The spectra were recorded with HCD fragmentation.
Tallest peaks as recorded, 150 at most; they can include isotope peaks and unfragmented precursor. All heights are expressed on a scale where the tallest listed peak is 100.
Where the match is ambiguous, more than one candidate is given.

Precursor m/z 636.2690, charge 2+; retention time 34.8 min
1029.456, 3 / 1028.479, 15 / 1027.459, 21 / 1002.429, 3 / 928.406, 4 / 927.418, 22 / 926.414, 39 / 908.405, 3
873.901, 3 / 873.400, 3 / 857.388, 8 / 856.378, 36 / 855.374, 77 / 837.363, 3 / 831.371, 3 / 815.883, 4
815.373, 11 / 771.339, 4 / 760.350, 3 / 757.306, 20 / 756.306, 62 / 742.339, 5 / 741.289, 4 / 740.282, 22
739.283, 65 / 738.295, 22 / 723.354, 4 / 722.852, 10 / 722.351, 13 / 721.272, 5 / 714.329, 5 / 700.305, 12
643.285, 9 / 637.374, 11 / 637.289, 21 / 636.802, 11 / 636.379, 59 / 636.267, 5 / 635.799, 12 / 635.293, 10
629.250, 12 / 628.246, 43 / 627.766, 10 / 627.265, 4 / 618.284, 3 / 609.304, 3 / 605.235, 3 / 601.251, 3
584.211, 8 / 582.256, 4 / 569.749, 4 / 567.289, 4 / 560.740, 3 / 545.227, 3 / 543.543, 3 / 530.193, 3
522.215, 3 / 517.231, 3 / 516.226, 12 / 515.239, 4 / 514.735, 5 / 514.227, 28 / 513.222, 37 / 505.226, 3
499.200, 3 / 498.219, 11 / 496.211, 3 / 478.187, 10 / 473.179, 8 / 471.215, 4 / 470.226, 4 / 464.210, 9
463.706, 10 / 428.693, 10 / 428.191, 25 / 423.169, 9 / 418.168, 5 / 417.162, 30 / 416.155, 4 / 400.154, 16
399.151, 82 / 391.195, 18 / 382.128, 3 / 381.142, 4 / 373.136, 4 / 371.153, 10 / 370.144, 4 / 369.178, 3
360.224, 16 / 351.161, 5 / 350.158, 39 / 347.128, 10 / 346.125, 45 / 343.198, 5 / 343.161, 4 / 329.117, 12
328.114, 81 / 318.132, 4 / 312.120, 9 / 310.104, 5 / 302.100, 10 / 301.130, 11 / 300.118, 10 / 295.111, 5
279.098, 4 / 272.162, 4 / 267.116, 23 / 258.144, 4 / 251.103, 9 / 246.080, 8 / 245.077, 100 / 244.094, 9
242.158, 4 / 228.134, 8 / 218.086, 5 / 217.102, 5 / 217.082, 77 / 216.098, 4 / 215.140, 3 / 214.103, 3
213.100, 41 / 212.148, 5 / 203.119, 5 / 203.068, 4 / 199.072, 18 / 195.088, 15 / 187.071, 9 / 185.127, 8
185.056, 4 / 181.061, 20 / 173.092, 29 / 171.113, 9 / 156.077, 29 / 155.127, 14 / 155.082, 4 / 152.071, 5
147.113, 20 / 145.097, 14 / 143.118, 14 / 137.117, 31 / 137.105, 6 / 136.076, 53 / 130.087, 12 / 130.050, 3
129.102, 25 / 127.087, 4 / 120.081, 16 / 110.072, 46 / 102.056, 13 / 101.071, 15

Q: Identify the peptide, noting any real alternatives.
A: DETAVQDYHGH
Reliability: 99%
Could also be: none found

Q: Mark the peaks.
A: 101.071 imm(Q); 102.056 imm(E); 110.072 imm(H); 136.076 imm(Y); 143.118 int AV-CO; 145.097 int TA-CO; 155.082 int TA-H2O; 156.077 y(1); 171.113 int AV; 173.092 int TA; 195.088 y(2)-H2O; 213.100 y(2); 214.103 y(2) iso1; 216.098 int QD-CO; 217.082 a(2); 218.086 a(2) iso1; 228.134 int VQ; 244.094 int QD; 245.077 b(2); 246.080 b(2) iso1; 251.103 int DY-CO; 272.162 int TAV; 279.098 int DY; 301.130 int YH; 318.132 a(3); 328.114 b(3)-H2O; 329.117 b(3)-H2O iso1; 343.161 int VQD; 346.125 b(3); 347.128 b(3) iso1; 350.158 y(3); 351.161 y(3) iso1; 370.144 y(6)-NH3++; 399.151 b(4)-H2O; 400.154 b(4)-H2O iso1; 416.155 int DYH; 417.162 b(4); 418.168 b(4) iso1; 428.191 y(7)++; 428.693 y(7)++ iso1; 463.706 y(8)++; 464.210 y(8)++ iso1; 473.179 int DYHG; 498.219 b(5)-H2O; 505.226 y(9)-H2O++; 513.222 y(4); 516.226 b(5); 517.231 b(5) iso1; 569.749 y(10)-H2O++; 627.265 p-H2O++; 628.246 y(5); 629.250 y(5) iso1; 636.267 p++; 738.295 y(6)-H2O; 739.283 y(6)-NH3; 740.282 y(6)-NH3 iso1; 741.289 y(6)-NH3 iso2; 756.306 y(6); 757.306 y(6) iso1; 837.363 y(7)-H2O; 855.374 y(7); 856.378 y(7) iso1; 857.388 y(7) iso2; 908.405 y(8)-H2O; 926.414 y(8); 927.418 y(8) iso1; 1027.459 y(9)

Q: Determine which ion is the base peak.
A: m/z 245.077 is b(2): the first 2 residues (DE), charge 1+.

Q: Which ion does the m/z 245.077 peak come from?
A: m/z: 245.077 | Ion: b(2) | Description: the first 2 residues (DE), charge 1+

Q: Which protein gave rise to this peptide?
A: Prolyl endopeptidase (PREP, P48147), residues 12 to 22.